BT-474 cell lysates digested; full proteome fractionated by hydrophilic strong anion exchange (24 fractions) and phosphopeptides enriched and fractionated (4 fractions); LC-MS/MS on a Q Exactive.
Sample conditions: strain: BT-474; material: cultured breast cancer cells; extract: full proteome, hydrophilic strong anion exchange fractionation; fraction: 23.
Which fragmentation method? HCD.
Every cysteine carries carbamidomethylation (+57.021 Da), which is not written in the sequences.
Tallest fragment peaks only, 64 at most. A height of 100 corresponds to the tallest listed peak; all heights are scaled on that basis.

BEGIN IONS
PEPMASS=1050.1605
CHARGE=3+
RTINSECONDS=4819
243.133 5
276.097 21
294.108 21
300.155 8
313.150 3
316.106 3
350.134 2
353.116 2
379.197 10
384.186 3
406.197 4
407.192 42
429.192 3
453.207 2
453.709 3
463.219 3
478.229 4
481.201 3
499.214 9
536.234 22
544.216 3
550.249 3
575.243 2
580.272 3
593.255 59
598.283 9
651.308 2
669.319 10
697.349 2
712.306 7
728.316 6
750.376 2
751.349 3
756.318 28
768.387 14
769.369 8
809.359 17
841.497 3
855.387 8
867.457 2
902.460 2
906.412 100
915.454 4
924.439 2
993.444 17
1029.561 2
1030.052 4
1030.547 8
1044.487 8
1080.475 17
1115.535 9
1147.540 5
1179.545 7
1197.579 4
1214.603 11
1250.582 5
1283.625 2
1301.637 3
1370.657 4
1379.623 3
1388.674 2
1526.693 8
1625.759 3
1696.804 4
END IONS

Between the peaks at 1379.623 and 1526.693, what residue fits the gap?
The residue mass of phenylalanine (F) is 147.068, which matches the gap of 147.070.

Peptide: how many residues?
Its length is 29 residues.

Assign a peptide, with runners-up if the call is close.
* [Carbamyl]-SYIEGYVPSQADVAVFEAVSSPPPADLCH, 99%

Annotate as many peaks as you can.
316.106	y2 +CH
429.192	y3 +L
544.216	y4 +D
712.306	y6 +PA
809.359	y7 +P
906.412	y8 +P
453.709	y8++
993.444	y9 +S
1080.475	y10 +S
1179.545	y11 +V
1250.582	y12 +A
1379.623	y13 +E
1526.693	y14 +F
1625.759	y15 +V
1696.804	y16 +A
1147.540	y22++
294.108	b2 +[Carbamyl]-SY
407.192	b3 +I
536.234	b4 +E
593.255	b5 +G
756.318	b6 +Y
855.387	b7 +V
276.097	b2-H2O
575.243	b5-H2O
379.197	a3
1044.487	precursor-NH3+++
243.133	internal IE
300.155	internal IEG
313.150	internal PSQ
350.134	internal EGY
384.186	internal PSQA
406.197	internal YIE
463.219	internal YIEG
478.229	internal PPPAD
499.214	internal PSQAD
598.283	internal PSQADV